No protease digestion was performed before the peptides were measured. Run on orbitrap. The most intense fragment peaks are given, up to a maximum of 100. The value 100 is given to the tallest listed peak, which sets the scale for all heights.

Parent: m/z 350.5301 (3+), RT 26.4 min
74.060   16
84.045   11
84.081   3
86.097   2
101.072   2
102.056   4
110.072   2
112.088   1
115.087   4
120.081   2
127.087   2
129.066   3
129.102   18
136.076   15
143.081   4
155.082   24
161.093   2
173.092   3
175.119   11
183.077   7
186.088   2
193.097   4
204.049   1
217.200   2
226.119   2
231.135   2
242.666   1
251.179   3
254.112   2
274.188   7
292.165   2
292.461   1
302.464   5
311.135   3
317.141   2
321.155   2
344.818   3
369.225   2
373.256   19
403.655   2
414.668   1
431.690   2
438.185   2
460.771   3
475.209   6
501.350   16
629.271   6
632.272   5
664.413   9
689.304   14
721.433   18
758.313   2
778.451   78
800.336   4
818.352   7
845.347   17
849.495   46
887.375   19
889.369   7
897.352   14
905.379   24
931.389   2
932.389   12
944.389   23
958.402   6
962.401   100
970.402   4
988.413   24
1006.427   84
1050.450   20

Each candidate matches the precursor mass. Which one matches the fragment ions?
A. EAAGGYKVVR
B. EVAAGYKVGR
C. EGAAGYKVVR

The peptide is EAAGGYKVVR (A). Matched b and y fragment ions: 10 for A, 2 for B and 8 for C.

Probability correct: 99%
Ions assigned: [(778.451, "y7"), (849.495, "y8"), (373.256, "y3"), (721.433, "y6"), (501.350, "y4"), (136.076, "imm Y"), (84.045, "imm E-H2O"), (175.119, "y1"), (664.413, "y5"), (274.188, "y2"), (183.077, "b2-H2O"), (102.056, "a1"), (460.771, "y9^2+"), (251.179, "y4^2+"), (311.135, "b4-H2O"), (84.081, "imm K-NH3"), (173.092, "a2"), (254.112, "b3-H2O"), (186.088, "internal AGG"), (242.666, "y4-NH3^2+"), (112.088, "imm R-NH3")]